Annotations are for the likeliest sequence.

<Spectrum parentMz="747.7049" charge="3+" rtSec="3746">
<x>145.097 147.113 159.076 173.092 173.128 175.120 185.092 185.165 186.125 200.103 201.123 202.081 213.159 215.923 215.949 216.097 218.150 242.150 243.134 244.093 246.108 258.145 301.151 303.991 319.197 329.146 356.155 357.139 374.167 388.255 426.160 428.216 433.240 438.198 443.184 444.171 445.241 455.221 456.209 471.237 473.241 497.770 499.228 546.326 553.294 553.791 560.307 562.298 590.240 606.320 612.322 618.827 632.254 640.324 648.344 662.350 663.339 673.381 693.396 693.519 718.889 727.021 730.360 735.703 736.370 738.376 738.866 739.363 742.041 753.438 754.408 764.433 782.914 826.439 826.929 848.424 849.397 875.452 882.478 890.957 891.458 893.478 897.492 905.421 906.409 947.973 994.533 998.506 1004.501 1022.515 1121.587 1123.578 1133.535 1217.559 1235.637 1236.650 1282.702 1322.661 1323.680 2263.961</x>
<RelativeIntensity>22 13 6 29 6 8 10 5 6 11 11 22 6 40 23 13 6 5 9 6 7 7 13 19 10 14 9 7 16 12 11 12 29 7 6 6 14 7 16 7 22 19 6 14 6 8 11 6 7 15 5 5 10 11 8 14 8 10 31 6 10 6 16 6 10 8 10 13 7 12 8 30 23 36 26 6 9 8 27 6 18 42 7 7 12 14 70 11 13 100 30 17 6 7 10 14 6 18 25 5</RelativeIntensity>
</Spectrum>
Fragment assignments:
y1 147.113
y3 388.255
y5 560.307
y6 673.381
y8 897.492
y9 994.533
y9^2 497.770
y10 1123.578
y10^2 562.298
y11 1236.650
y11^2 618.827
y12 1323.680
y12^2 662.350
y13^2 718.889
y14^2 754.408
y15^2 782.914
y16^2 826.439
y17^2 890.957
y18^2 947.973
y19^2 998.506
b3 246.108
b6 590.240
y2-NH3 258.145
y10-H2O^2 553.294
b4-H2O 329.146
b5-H2O 443.184
b5-NH3 444.171
parent-NH3^3 742.041
internal-SGA 216.097
internal-GAL 242.150
Candidates, best first: {"SGTTNESGALSLEPSHIGDLQK": "almost certain"}
Calculated monoisotopic mass: 2240.0921 Da
Share of listed intensity explained: 29%
Source protein: Nuclear FMR1 interacting protein 2 (NUFIP2, A0AAA9TDA2)
Protein's organism: Bos taurus
Neutral mass: 2240.093 Da
Looks chimeric with: TASNVEEAFINTAK/2 at m/z 747.88, with b2 173.092, y2 218.150, y3 319.197, b4 374.167, y4 433.240, y5 546.326, y6 693.396, y7 764.433, y9 1022.515, y10 1121.587, y12 1322.661

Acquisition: Sample organism: Bos taurus. Conditions of this sample: material: hypothalamic arcuate nucleus. Protease: trypsin. Acquired on Q Exactive HF with HCD.